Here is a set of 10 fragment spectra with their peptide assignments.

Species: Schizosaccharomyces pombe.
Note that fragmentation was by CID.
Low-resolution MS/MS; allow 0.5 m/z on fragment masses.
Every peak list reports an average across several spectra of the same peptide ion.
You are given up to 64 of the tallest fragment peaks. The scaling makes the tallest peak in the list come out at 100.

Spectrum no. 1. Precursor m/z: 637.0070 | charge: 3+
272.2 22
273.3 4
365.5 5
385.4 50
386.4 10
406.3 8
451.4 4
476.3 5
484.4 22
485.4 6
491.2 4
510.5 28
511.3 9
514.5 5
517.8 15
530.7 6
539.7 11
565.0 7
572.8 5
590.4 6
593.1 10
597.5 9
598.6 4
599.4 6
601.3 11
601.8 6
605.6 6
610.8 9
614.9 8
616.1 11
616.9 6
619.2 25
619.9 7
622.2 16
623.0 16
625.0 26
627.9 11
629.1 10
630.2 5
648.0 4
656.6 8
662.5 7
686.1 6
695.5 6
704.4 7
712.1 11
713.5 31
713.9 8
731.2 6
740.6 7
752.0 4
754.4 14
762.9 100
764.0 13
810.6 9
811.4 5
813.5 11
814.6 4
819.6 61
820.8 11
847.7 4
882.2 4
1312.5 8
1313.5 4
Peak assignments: 272.2 y2 +PR; 385.4 y3 +I; 484.4 y4 +V; 597.5 y5 +L; 813.5 y7 +TD; 514.5 y9 2+ +TL; 599.4 b10 2+; 1312.5 b11 +D; 713.5 b12 2+ +L; 762.9 b13 2+ +V; 819.6 b14 2+ +I; 752.0 y13-H2O 2+; 539.7 b9-H2O 2+; 648.0 b11-H2O 2+; 810.6 b14-H2O 2+; 386.4 y3 M+1; 485.4 y4 M+1; 598.6 y5 M+1; 814.6 y7 M+1; 1313.5 b11 M+1
Call: QFLNSYETLTDLVIPR
Confidence in the match: 0.99
Protein: V-type proton ATPase subunit C (vma5, Q9HDW6); Species: Schizosaccharomyces pombe

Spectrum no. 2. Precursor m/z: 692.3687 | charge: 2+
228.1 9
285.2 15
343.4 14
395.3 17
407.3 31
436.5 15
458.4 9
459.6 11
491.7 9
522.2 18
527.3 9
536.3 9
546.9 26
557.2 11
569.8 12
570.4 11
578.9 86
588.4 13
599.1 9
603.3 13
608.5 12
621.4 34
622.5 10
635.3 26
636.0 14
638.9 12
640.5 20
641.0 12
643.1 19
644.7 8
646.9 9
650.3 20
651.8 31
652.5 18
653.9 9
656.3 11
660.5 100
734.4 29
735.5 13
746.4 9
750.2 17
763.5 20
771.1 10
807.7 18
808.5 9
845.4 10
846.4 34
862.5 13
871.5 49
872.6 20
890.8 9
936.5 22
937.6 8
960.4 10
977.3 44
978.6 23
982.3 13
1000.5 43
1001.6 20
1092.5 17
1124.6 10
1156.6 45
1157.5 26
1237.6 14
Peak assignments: 407.3 y3 +M[+15.9949]IK; 522.2 y4 +D; 621.4 y5 +V; 734.4 y6 +I; 871.5 y7 +H; 1000.5 y8 +E; 1156.6 y10 +GV; 578.9 y10 2+; 635.3 y11 2+ +I; 228.1 b2 +NI; 285.2 b3 +G; 650.3 b6 +VEH; 763.5 b7 +I; 862.5 b8 +V; 1124.6 b10 +DM[+15.9949]; 1237.6 b11 +I; 603.3 y5-H2O; 746.4 b7-NH3; 845.4 b8-NH3; 960.4 b9-NH3; 622.5 y5 M+1; 735.5 y6 M+1; 872.6 y7 M+1; 1001.6 y8 M+1; 1157.5 y10 M+1
Call: NIGVEHIVDM[+15.9949]IK
Confidence in the match: 0.99
Protein: Methylenetetrahydrofolate reductase 2 (met11, O74927); Species: Schizosaccharomyces pombe

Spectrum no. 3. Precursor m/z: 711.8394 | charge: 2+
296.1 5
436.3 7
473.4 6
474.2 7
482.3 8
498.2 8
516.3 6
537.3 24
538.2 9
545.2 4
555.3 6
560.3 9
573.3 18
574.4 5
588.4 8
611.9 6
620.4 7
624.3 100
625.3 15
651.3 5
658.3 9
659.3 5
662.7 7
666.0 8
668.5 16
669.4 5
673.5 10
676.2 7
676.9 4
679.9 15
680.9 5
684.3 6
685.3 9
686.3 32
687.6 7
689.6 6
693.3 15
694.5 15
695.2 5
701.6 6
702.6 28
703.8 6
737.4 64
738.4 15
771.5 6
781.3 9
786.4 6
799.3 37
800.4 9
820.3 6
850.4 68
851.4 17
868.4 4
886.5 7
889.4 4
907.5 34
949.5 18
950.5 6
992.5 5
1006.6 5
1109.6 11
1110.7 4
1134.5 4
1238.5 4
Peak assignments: 436.3 y3 +M[+15.9949]NR; 537.3 y4 +T; 624.3 y5 +S; 737.4 y6 +I; 850.4 y7 +I; 949.5 y8 +V; 1109.6 y9 +C[+57.0215]; 668.5 y11 2+ +PE; 474.2 b4; 573.3 b5 +V; 686.3 b6 +I; 799.3 b7 +I; 886.5 b8 +S; 1134.5 b10 +TM[+15.9949]; 296.1 b3-H2O; 868.4 b8-H2O; 545.2 a5; 658.3 a6; 771.5 a7; 538.2 y4 M+1; 574.4 b5 M+1; 625.3 y5 M+1; 738.4 y6 M+1; 800.4 b7 M+1; 851.4 y7 M+1; 950.5 y8 M+1; 1110.7 y9 M+1
Call: SPEC[+57.0215]VIISTM[+15.9949]NR
Confidence in the match: 0.99
Protein: General negative regulator of transcription subunit 1 (not1, P87112); Species: Schizosaccharomyces pombe

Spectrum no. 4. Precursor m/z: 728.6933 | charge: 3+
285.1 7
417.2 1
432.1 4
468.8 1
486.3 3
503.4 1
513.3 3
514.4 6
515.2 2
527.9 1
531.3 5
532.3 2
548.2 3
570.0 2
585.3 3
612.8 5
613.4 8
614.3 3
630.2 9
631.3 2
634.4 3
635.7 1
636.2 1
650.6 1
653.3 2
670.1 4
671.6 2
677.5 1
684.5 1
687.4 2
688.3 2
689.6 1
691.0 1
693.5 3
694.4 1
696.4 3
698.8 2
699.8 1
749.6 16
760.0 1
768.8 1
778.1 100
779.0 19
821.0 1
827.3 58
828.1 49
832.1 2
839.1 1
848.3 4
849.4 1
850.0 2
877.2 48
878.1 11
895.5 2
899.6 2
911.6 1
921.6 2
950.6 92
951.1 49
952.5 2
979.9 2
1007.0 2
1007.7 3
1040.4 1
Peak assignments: 848.3 y7; 749.6 y14 2+; 778.1 y15 2+ +G; 827.3 y16 2+ +V; 877.2 y17 2+ +V; 950.6 y18 2+ +F; 1007.0 y19 2+ +L; 285.1 b3 +NGL; 432.1 b4 +F; 531.3 b5 +V; 630.2 b6 +V; 687.4 b7 +G; 532.3 b5 M+1; 631.3 b6 M+1; 849.4 y7 M+1
Call: NGLFVVGPESAGAHPGPVC[+57.0215]YR
Confidence in the match: 0.90
Protein: Uncharacterized protein C11D3.15 (SPAC11D3.15, Q10094); Species: Schizosaccharomyces pombe

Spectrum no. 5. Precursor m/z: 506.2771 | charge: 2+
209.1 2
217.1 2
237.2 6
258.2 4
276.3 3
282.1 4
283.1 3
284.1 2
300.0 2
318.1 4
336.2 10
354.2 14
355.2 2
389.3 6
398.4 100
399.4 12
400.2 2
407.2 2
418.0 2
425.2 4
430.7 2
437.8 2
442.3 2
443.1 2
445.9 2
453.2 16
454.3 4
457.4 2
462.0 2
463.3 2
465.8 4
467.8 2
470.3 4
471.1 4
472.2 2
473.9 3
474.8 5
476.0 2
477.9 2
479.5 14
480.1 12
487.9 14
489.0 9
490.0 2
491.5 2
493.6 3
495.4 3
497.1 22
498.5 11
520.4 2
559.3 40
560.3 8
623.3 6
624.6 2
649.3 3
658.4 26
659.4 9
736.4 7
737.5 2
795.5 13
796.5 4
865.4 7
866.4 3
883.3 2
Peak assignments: 389.3 y3 +IEK; 559.3 y5 +GI; 658.4 y6 +V; 795.5 y7 +H; 398.4 y7 2+; 217.1 b2 +SE; 354.2 b3 +H; 453.2 b4 +V; 623.3 b6 +GI; 736.4 b7 +I; 865.4 b8 +E; 258.2 y2-H2O; 336.2 b3-H2O; 425.2 a4; 497.1 p-H2O 2+; 355.2 b3 M+1; 454.3 b4 M+1; 560.3 y5 M+1; 659.4 y6 M+1; 737.5 b7 M+1; 796.5 y7 M+1; 866.4 b8 M+1
Call: SEHVGIIEK
Confidence in the match: 0.99
Protein: rRNA biogenesis protein rrp5 (rrp5, O74835); Species: Schizosaccharomyces pombe

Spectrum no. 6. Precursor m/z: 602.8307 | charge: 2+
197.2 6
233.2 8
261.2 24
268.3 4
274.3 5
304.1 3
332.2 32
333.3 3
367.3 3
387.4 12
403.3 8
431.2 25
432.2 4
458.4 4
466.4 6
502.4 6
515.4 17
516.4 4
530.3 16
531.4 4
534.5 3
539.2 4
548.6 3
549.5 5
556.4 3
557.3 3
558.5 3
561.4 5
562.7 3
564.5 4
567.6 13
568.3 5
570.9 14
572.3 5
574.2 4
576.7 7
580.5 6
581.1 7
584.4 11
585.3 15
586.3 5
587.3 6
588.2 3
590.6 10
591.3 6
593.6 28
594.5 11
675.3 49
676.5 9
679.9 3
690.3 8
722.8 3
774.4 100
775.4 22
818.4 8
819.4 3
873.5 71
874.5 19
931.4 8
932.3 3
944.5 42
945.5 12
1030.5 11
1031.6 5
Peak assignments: 274.3 y2 +VR; 387.4 y3 +L; 458.4 y4 +A; 515.4 y5 +G; 675.3 y6 +C[+57.0215]; 774.4 y7 +V; 873.5 y8 +V; 944.5 y9 +A; 261.2 b2 +M[+15.9949]L; 332.2 b3 +A; 431.2 b4 +V; 530.3 b5 +V; 690.3 b6 +C[+57.0215]; 818.4 b8 +GA; 931.4 b9 +L; 1030.5 b10 +V; 233.2 a2; 304.1 a3; 403.3 a4; 593.6 p-H2O 2+; 432.2 b4 M+1; 516.4 y5 M+1; 531.4 b5 M+1; 775.4 y7 M+1; 819.4 b8 M+1; 874.5 y8 M+1; 932.3 b9 M+1; 945.5 y9 M+1; 1031.6 b10 M+1
Call: M[+15.9949]LAVVC[+57.0215]GALVR
Confidence in the match: 0.99
Protein: Acetyl-CoA carboxylase (cut6, P78820); Species: Schizosaccharomyces pombe

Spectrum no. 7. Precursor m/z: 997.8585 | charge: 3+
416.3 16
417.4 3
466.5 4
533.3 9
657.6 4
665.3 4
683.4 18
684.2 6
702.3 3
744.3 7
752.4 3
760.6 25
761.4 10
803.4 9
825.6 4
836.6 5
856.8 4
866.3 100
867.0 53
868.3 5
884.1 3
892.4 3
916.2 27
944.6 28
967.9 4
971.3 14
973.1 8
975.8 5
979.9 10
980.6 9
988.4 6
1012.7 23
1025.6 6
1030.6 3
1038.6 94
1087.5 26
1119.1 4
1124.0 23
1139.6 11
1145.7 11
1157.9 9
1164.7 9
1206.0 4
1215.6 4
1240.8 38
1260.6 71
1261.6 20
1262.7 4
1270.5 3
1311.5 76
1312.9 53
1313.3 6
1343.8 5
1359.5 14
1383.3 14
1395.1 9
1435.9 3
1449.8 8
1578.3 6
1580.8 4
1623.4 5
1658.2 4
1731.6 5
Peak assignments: 702.3 y7; 416.3 y8 2+ +E; 683.4 y12 2+; 866.3 y16 2+; 1038.6 y19 2+ +STR; 1124.0 y21 2+ +AV; 1240.8 y23 2+ +YA; 1383.3 y26 2+ +GDI; 916.2 b9; 1260.6 b12 +STR; 1145.7 b21 2+; 1359.5 b25 2+; 1395.1 b26 2+ +A; 760.6 y14-H2O 2+; 944.6 y9 or y17 2+; 1261.6 b12 M+1
Call: LIGDIYAAVSTRPPTAC[+57.0215]NFLESNLIAGK
Confidence in the match: 0.90
Protein: AP-3 complex subunit sigma (aps3, Q09905); Species: Schizosaccharomyces pombe

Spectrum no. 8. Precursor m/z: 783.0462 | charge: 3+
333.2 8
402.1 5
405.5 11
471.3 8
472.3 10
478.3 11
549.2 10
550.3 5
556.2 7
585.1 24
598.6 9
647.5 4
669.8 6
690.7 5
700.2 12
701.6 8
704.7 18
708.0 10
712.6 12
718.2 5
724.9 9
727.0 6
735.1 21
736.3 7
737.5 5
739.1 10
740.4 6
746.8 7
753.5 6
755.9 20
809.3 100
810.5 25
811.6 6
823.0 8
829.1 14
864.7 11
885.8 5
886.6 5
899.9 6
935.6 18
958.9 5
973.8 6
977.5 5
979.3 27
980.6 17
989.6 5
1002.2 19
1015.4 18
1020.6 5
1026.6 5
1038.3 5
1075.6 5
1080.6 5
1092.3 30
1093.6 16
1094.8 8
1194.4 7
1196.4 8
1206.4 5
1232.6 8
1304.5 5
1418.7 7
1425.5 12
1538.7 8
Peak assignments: 478.3 y4; 549.2 y5 +A; 809.3 y7 +PY; 405.5 y7 2+; 1002.2 y19 2+; 402.1 b4; 1196.4 b11; 598.6 b11 2+; 1425.5 b14 +GGD; 1538.7 b15 +I; 899.9 b17 2+ +PY; 935.6 b18 2+ +A
Call: SAWGPPETEQIGGDIPYAPFSK
Confidence in the match: 0.90
Protein: Eukaryotic translation initiation factor 3 subunit D (moe1, O94236); Species: Schizosaccharomyces pombe

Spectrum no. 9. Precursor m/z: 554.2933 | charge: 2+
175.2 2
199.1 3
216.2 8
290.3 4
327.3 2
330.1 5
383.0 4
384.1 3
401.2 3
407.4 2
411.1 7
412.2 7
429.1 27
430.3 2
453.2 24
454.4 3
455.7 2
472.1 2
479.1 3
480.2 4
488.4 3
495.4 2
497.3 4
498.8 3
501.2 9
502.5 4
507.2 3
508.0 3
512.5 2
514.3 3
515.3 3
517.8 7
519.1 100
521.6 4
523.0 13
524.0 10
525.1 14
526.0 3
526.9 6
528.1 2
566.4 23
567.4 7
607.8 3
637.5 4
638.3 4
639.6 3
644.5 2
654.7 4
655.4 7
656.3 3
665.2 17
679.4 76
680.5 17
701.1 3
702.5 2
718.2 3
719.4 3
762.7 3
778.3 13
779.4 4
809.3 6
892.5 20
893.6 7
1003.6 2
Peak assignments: 175.2 y1 +R; 290.3 y2 +D; 453.2 y3 +Y; 566.4 y4 +I; 679.4 y5 +I; 778.3 y6 +V; 892.5 y7 +N; 216.2 b2 +NT; 330.1 b3 +N; 429.1 b4 +V; 655.4 b6 +II; 199.1 b2-NH3; 525.1 b5-NH3; 637.5 b6-H2O; 430.3 b4 M+1; 454.4 y3 M+1; 526.0 b5-NH3 M+1; 567.4 y4 M+1; 656.3 b6 M+1; 680.5 y5 M+1; 779.4 y6 M+1; 893.6 y7 M+1
Call: NTNVIIYDR
Confidence in the match: 0.99
Protein: Probable 3-mercaptopyruvate sulfurtransferase (tum1, Q9USJ1); Species: Schizosaccharomyces pombe

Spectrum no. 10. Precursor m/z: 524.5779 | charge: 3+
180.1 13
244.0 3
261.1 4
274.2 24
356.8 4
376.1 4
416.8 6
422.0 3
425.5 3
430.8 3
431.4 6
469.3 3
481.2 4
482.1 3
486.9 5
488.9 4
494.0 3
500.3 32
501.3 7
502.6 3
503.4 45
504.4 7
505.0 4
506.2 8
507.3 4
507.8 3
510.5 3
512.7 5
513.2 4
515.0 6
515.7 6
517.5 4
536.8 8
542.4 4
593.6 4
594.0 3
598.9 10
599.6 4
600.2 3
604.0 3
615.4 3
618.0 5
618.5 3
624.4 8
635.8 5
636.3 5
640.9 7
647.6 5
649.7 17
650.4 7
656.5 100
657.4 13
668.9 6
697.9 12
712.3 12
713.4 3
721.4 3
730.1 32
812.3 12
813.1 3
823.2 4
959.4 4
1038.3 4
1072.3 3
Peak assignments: 274.2 y2 +VR; 500.3 y4 +PE; 615.4 y5 +D; 712.3 y6 +P; 356.8 y6 2+; 542.4 y9 2+ +M[+15.9949]SH; 598.9 y10 2+ +L; 656.5 y11 2+ +D; 730.1 y12 2+ +M[+15.9949]; 261.1 b2 +IM[+15.9949]; 376.1 b3 +D; 636.3 b5 +LM[+15.9949]; 430.8 b7 2+ +SH; 536.8 b9 2+ +PD; 649.7 b11 2+ +PE; 501.3 y4 M+1; 713.4 y6 M+1
Call: IM[+15.9949]DLM[+15.9949]SHPDPEVR
Confidence in the match: 0.99
Protein: V-type proton ATPase subunit H (vma13, O14265); Species: Schizosaccharomyces pombe